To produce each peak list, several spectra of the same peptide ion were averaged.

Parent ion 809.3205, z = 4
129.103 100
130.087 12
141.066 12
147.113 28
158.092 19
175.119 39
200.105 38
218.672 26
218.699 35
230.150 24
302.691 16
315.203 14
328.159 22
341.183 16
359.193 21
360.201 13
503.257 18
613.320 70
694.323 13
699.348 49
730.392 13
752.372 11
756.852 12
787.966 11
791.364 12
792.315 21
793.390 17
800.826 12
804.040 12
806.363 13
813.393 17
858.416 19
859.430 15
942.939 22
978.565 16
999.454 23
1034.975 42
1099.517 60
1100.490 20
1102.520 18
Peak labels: 175.119 -> y(1); 503.257 -> y(4); 806.363 -> y(7); 158.092 -> a(2)
Best hit: NASNDGSEGM(+15.99)LGAGTGM(+15.99)DANGGNGNM(+15.99)SSEEQAR
Probability correct: 60%
Other contenders: none found

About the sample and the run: Species of origin: Escherichia coli. Method used for fragmentation: HCD.